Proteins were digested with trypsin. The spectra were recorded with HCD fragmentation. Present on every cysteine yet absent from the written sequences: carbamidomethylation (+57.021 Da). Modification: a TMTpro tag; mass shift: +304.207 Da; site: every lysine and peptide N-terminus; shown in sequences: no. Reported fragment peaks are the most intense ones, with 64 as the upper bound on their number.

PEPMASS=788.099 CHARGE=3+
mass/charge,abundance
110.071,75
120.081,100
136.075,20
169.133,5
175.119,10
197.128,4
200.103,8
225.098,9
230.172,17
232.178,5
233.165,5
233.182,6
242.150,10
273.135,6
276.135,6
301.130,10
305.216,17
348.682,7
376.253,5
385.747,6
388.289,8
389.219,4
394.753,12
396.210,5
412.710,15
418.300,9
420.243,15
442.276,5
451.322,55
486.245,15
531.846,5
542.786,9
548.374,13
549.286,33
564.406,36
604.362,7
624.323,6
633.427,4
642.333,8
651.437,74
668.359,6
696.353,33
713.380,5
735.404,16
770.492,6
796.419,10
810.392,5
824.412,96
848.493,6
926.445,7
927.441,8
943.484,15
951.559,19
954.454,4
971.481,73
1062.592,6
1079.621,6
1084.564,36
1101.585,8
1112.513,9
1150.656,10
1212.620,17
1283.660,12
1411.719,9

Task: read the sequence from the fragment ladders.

The precursor ion (m/z 788.099, charge 3+) has a neutral mass of 2361.275 Da.

The y-ion series, read from the C-terminus, with a start of 19.018 (water plus a proton):
y1 451.322: +432.304 = K(+304.21)
y2 564.406: +113.084 = L/I
y3 651.437: +87.031 = S
y5 951.559: +300.122 = possibly H + Y, or N + W
y6 1079.621: +128.062 = Q
y7 1150.656: +71.035 = A
From the last y ion to the intact peptide (MH+): 1211.63 = a stretch of undetermined residues

b-ion series, N-terminus onward, starting at 1.007 (a proton):
b1 420.243: +419.236 = D with the terminal +304.21
b2 549.286: +129.043 = E
b3 696.353: +147.067 = F
b4 824.412: +128.059 = Q
b5 971.481: +147.069 = F
b6 1084.564: +113.083 = L/I
b7 1212.620: +128.056 = Q
b8 1283.660: +71.040 = A
b9 1411.719: +128.059 = Q

Putting the steps together: DEFQFLQAQ<300.122>SLK. This is not a full sequence. Any L could be I.

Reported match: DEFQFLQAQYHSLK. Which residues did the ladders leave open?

300.122 = YH (calculated 300.122)
The whole peptide comes to 2361.261 Da, against 2361.275 measured.

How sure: 0.99
Peak annotations:
m/z 451.32: y1
m/z 564.41: y2
m/z 651.44: y3
m/z 394.75: y4²⁺
m/z 951.56: y5
m/z 1079.62: y6
m/z 1150.66: y7
m/z 420.24: b1
m/z 549.29: b2
m/z 696.35: b3
m/z 824.41: b4
m/z 971.48: b5
m/z 1084.56: b6
m/z 1212.62: b7
m/z 1283.66: b8
m/z 1411.72: b9
m/z 633.43: y3-H2O
m/z 770.49: y4-H2O
m/z 385.75: y4-H2O²⁺
m/z 1062.59: y6-NH3
m/z 954.45: b5-NH3
m/z 668.36: a3
m/z 796.42: a4
m/z 943.48: a5
m/z 200.10: int. QA
m/z 225.10: int. HS
m/z 242.15: int. LQ
m/z 273.14: int. YH-CO
m/z 276.14: int. FQ
m/z 301.13: int. YH
m/z 389.22: int. QFL
m/z 110.07: Imm-H
m/z 120.08: Imm-F
m/z 136.08: Imm-Y
m/z 305.22: tag ion
Another precursor seems to contribute: LEGMLSQSVSSQYNMAGVR (3+, m/z 787.73): y1 175.12, b3 604.36, b4 735.40, y7 810.39, b5 848.49, y10 1112.51